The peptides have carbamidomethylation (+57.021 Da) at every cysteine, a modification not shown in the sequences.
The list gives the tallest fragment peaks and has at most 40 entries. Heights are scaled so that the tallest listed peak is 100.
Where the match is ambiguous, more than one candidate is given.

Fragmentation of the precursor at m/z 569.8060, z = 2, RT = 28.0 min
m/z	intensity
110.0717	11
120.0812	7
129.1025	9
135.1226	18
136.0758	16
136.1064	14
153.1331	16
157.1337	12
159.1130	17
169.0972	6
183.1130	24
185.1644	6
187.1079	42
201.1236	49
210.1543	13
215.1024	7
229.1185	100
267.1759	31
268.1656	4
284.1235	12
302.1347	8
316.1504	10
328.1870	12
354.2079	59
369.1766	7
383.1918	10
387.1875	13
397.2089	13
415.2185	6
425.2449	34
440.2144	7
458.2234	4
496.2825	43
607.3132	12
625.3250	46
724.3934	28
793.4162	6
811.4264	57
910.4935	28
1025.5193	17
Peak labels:
y1: 153.1331
y2: 210.1543
y3: 267.1759
y4: 354.2079
y5: 425.2449
y6: 496.2825
y7: 625.3250
y8: 724.3934
y9: 811.4264
y10: 910.4935
y11: 1025.5193
b2: 229.1185
b3: 328.1870
b4: 415.2185
y1-H2O: 135.1226
y1-NH3: 136.1064
y7-H2O: 607.3132
y9-H2O: 793.4162
b4-H2O: 397.2089
a2: 201.1236
int(VS-CO): 159.1130
int(VS-H2O): 169.0972
int(VS): 187.1079
int(DV): 215.1024
int(DVS-H2O): 284.1235
int(DVS): 302.1347
int(SVE): 316.1504
int(SVEA): 387.1875
Assignment: IDVSVEAASGGK[Label:13C(6)] [confident]
Modified residues: a heavy SILAC label on K12; Formula: C41[13C]6H81N13O19; Theoretical neutral mass: 1137.5973 Da; Precursor neutral mass: 1137.597 Da

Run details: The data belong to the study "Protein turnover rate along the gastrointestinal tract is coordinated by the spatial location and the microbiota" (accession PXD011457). Source organism: Mus musculus. Protease: trypsin. Peptide fragmentation: HCD.